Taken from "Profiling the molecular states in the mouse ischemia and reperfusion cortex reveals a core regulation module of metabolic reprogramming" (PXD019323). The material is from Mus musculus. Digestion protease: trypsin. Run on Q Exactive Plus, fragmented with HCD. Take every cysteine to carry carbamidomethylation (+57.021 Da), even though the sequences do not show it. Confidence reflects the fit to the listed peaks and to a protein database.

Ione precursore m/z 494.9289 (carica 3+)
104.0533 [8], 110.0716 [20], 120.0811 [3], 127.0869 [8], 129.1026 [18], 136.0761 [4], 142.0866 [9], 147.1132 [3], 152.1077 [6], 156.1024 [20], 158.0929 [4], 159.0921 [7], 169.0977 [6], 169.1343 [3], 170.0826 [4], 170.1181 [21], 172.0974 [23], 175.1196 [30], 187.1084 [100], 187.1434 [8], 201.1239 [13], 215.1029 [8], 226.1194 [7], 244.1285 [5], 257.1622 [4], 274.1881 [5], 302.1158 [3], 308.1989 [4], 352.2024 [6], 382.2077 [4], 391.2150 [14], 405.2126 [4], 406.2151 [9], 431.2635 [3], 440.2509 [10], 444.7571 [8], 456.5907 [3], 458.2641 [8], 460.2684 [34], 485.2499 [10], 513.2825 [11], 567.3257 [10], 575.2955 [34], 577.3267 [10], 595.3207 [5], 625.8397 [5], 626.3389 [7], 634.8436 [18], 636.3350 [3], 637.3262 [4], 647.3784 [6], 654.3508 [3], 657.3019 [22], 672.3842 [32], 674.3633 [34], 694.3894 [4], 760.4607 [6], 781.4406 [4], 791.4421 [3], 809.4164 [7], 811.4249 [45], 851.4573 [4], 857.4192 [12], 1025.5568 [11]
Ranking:
1. DVDKK(+86.04)HVDWVR (prob. 90%)
Mods: hydroxyisobutyrylation on K5
Theoretical neutral mass: 1481.7627 Da
Matched intensity: 57%
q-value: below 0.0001
Observed mass: 1481.765 Da
Residues whose order the peaks leave open: none
Interpreted peaks: 110.0716 (imm H), 158.0929 (y1-NH3), 159.0921 (imm W), 175.1196 (y1), 187.1084 (a2), 215.1029 (b2), 244.1285 (internal-DK), 257.1622 (y2-NH3), 274.1881 (y2), 302.1158 (internal-DW), 405.2126 (b6^2+), 406.2151 (y6^2+), 456.5907 (y10^3+), 458.2641 (internal-DKK(+86.04)), 460.2684 (y3), 513.2825 (y7^2+), 575.2955 (y4), 577.3267 (y8^2+), 595.3207 (internal-DKK(+86.04)H), 625.8397 (y9-H2O^2+), 626.3389 (y9-H2O^2+ 13C), 634.8436 (y9^2+), 654.3508 (b5-H2O), 674.3633 (y5), 809.4164 (b6), 811.4249 (y6), 1025.5568 (y7)